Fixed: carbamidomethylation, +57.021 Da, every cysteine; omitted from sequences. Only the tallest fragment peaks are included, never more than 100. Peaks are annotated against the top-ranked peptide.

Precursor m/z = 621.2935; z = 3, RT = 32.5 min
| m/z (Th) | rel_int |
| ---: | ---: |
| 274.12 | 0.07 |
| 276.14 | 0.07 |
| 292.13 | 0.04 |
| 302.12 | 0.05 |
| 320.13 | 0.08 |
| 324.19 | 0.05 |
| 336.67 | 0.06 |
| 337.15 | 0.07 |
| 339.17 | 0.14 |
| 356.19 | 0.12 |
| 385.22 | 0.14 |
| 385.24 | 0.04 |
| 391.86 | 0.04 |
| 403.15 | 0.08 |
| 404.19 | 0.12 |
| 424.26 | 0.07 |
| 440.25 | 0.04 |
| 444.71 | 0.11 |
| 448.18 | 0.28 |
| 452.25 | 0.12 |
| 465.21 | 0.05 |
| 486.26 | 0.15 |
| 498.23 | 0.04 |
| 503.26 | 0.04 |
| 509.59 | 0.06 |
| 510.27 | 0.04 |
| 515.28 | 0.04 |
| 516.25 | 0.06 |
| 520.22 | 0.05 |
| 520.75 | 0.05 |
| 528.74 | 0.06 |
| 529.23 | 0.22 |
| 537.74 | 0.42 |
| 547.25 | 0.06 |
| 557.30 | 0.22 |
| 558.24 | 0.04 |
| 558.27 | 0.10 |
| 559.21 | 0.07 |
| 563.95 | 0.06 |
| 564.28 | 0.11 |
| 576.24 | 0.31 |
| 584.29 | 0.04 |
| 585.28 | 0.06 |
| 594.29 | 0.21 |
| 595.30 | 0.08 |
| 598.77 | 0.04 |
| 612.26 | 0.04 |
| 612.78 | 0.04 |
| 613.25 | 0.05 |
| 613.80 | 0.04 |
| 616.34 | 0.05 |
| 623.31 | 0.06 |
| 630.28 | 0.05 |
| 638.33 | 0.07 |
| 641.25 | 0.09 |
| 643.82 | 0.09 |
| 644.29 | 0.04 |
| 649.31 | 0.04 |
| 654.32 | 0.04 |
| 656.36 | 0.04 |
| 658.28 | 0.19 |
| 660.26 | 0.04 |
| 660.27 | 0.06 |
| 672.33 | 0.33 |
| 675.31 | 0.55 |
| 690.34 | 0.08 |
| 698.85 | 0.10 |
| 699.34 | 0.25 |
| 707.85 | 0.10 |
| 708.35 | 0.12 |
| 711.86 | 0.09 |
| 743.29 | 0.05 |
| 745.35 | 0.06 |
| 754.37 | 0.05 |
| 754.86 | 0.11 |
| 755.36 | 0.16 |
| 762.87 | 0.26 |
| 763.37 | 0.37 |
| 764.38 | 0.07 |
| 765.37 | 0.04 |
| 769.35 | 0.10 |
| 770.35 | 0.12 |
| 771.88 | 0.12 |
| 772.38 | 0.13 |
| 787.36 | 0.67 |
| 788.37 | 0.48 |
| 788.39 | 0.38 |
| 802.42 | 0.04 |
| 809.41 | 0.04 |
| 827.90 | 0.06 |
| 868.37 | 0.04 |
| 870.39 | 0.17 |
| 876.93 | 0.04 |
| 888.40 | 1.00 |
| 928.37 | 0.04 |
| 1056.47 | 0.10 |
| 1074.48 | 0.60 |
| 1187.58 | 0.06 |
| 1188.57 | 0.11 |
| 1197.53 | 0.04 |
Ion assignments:
y_8: 888.40
y_7: 787.36
y_9: 1074.48
b_6: 675.31
y_9^2: 537.74
b_7: 788.39
y_13-NH3^2: 763.37
y_6: 672.33
b_5: 576.24
b_4: 448.18
y_13-H2O^2: 762.87
y_12-NH3^2: 699.34
y_9-NH3^2: 529.23
y_5: 557.30
y_10^2: 594.29
b_6-NH3: 658.28
y_8-H2O: 870.39
y_4: 486.26
y_3: 385.22
y_13^2 M+1: 772.38
internal-FQQ: 404.19
internal-QQV: 356.19
y_12^2 M+1: 708.35
y_13^2: 771.88
y_8^2: 444.71
y_12^2: 707.85
y_12-H2O^2: 698.85
y_7-H2O: 769.35
y_9-H2O: 1056.47
y_11^2: 643.82
b_3: 320.13
b_5-NH3: 559.21
internal-FQ: 276.14
y_10: 1187.58
y_6^2: 336.67
y_9-H2O^2: 528.74
y_10-H2O^2: 585.28
b_3-H2O: 302.12
internal-FQQV: 503.26
y_6-H2O: 654.32
a_3: 292.13
Sequence: DGFQQVIWTDDATHTK
Confidence: secure
Alternatives: none in contention
Modified residues: none
Elemental formula: C82H120N22O28
Monoisotopic mass: 1860.8642 Da
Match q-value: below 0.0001
Stretches of unproven order: D1-F3, H14-K16

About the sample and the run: Sample origin: Flavobacterium sp. F52. Sample details: strain: DSM2064 (UW101); material: whole cells; medium: minimal A medium with xyloglucan. The proteins had been digested by trypsin. The spectra were recorded on Orbitrap Fusion.